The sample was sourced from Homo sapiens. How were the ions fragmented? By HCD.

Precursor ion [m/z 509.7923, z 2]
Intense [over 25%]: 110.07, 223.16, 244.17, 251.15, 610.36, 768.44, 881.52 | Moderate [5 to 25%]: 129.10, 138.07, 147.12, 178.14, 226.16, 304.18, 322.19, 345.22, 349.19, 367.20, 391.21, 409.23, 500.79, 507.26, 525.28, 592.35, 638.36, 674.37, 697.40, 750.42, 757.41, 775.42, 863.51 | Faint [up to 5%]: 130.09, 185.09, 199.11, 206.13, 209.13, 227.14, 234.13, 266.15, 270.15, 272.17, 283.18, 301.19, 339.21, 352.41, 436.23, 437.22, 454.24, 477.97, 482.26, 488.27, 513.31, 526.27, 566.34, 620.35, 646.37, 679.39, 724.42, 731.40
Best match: HLASPPATPK
Probability correct: 0.99
Not ruled out: -
Monoisotopic mass: 1017.5607 Da | Error: +9.1 ppm | Matched intensity: 90% | Protein match: Transcription factor Gibbin (AHDC1, Q5TGY3) | Protein positions: 1504-1513 | Taxon: Homo sapiens | Neutral mass: 1017.570 Da
Fragment matches:
immonium H: 110.07
y1-H2O: 129.10
y1-NH3: 130.09
y1: 147.12
int SP: 185.09
int TP: 199.11
a2: 223.16
y2-H2O: 226.16
y2-NH3: 227.14
y2: 244.17
b2: 251.15
int PPA: 266.15
int PAT: 270.15
int LAS: 272.17
b3-H2O: 304.18
b3: 322.19
y3: 345.22
int PPAT: 367.20
b4-H2O: 391.21
b4: 409.23
b5-H2O: 488.27
precursor-H2O 2+: 500.79
y5: 513.31
y6-H2O: 592.35
y6: 610.36
a7: 646.37
b7: 674.37
y7-H2O: 679.39
y7: 697.40
y8-H2O: 750.42
b8-H2O: 757.41
y8: 768.44
b8: 775.42
y9-H2O: 863.51
y9: 881.52